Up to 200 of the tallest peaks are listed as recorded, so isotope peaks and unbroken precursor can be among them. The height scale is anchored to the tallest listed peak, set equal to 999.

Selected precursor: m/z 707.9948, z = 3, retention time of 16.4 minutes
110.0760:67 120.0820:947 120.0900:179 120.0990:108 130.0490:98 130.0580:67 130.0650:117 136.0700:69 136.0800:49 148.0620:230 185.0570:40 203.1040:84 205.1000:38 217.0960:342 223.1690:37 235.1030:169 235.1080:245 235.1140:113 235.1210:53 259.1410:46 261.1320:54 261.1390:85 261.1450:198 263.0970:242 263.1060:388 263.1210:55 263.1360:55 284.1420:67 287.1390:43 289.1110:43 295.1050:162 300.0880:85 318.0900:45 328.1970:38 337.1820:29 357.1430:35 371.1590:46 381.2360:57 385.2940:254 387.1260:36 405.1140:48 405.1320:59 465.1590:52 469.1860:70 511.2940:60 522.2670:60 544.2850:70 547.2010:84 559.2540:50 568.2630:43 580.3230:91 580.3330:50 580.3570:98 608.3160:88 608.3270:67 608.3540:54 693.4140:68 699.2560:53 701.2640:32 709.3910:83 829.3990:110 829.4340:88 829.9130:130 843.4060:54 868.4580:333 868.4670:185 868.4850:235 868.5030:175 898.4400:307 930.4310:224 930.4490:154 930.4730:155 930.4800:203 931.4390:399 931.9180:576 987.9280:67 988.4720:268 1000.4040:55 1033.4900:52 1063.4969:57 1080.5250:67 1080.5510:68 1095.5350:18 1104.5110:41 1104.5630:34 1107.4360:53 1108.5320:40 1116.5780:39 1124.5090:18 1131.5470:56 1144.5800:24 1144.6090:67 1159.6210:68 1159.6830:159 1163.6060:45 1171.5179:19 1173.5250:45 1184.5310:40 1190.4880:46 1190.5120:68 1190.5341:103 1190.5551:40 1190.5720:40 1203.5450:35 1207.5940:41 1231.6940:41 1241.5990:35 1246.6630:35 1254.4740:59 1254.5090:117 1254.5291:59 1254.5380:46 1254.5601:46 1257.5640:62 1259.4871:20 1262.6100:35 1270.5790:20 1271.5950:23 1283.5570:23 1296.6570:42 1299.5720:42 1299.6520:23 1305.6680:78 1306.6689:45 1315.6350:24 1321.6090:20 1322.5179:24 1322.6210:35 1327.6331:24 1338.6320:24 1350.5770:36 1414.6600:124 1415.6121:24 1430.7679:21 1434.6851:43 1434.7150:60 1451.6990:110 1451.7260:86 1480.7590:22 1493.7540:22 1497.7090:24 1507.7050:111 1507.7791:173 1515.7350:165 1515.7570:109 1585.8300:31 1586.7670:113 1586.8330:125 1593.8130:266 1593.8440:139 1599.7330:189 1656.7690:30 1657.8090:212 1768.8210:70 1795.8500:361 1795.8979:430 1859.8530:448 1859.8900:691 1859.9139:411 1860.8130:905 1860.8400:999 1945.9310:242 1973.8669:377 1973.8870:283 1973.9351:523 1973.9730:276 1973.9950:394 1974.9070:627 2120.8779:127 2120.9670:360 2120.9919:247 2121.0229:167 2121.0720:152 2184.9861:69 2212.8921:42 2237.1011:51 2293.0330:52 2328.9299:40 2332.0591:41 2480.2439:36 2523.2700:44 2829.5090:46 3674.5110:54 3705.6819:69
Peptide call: FDSDAASQRM[+15.9949]EPRAPWIE, 0.90
Theoretical neutral mass: 2120.9586 Da
Precursor error: +1.9 ppm
Explained intensity: 23%
Backbone bonds with an ion: 8 of 17
Protein: HLA class I histocompatibility antigen, A alpha chain (HLA-A, P04439)
Neutral mass: 2120.963 Da
Assigned peaks: 148.0620 = y1+ | 261.1450 = y2+ | 544.2850 = y4+ | 868.4670 = y7+ | 1515.7350 = y12+ | 1586.7670 = y13+ | 1657.8090 = y14+ | 829.3990 = y14++ | 1859.8530 = y16+ | 930.4310 = y16++ | 263.1060 = b2+ | 465.1590 = b4+ | 1254.5090 = b11+ | 1974.9070 = b17+ | 130.0490 = y1-H2O+ | 1080.5510 = y9-CH4SO+ | 1497.7090 = y12-H2O+ | 1593.8130 = y14-CH4SO+ | 898.4400 = y16-CH4SO++ | 1107.4360 = b10-H2O+ | 1190.5120 = b11-CH4SO+ | 235.1080 = a2+ | 318.0900 = int. DSD | 608.3270 = int. PRAPW | 120.0820 = Imm-F

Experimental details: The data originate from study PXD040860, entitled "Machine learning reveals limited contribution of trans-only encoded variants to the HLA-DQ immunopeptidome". Organism(s): Homo sapiens. Protease: none. The measurements were made on TripleTOF 5600.